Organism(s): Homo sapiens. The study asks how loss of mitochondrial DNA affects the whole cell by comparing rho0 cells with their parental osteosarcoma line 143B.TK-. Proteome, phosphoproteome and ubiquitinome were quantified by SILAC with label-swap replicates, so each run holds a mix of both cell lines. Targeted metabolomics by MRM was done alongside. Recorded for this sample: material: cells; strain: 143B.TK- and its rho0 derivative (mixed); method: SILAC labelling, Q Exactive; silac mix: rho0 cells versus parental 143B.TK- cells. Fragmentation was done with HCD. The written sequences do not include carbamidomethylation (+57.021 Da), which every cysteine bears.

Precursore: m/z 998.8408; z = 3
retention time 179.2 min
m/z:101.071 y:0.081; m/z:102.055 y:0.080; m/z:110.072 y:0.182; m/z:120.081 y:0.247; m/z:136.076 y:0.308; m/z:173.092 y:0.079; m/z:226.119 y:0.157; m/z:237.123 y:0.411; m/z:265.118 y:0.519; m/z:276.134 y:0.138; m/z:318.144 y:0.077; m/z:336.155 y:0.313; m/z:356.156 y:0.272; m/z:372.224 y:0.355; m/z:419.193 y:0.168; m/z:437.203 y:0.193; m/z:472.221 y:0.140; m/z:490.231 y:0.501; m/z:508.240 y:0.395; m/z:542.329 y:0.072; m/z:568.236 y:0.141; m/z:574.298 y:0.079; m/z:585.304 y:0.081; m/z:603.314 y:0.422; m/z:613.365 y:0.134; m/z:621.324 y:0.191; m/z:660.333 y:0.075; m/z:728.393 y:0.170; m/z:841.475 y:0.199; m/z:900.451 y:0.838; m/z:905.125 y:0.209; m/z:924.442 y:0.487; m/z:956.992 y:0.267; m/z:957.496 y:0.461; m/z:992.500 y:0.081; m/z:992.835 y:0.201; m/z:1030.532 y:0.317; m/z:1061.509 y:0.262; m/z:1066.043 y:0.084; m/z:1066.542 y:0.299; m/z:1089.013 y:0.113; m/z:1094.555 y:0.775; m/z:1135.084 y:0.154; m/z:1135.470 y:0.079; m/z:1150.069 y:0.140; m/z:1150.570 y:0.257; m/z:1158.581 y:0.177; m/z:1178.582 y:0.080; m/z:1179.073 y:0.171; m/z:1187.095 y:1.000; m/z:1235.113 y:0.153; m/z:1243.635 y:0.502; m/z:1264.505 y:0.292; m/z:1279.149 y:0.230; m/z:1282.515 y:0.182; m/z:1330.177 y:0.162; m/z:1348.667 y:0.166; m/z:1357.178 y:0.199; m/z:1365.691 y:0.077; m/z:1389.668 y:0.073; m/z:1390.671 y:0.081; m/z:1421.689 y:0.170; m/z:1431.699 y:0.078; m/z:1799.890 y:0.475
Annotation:
* 101.07 = imm(Q)
* 102.06 = imm(E)
* 110.07 = imm(H)
* 120.08 = imm(F)
* 136.08 = imm(Y)
* 173.09 = internal-AT
* 226.12 = y4-H2O++
* 237.12 = a2
* 265.12 = b2
* 276.13 = internal-GAF
* 318.14 = b3-H2O
* 336.16 = b3
* 356.16 = y3
* 419.19 = b4-H2O
* 437.20 = b4
* 490.23 = b5-H2O
* 508.24 = b5
* 603.31 = b6-H2O
* 621.32 = b6
* 660.33 = b7-H2O
* 900.45 = y16++
* 924.44 = y8
* 956.99 = y17++
* 957.50 = y17++ isotope
* 992.50 = precursor-H2O+++
* 992.84 = precursor-NH3+++
* 1030.53 = y18++
* 1061.51 = y9
* 1066.04 = y19++
* 1066.54 = y19++ isotope
* 1094.56 = y20++
* 1150.07 = y21-NH3++
* 1150.57 = y21-NH3++ isotope
* 1158.58 = y21++
* 1178.58 = y22-NH3++
* 1187.10 = y22++
* 1235.11 = y23-NH3++
* 1243.64 = y23++
* 1279.15 = y24++
* 1389.67 = y12
* 1390.67 = y12 isotope
* 1799.89 = y16
Peptide call: TYATALGQGAFLPAELSLQHPETQIHAE with an M+1 precursor
Chance of being right: 90%
Modifications: none
Monoisotopic mass: 2992.4931 Da
Precursor neutral mass: 2993.501 Da (M+1 peak)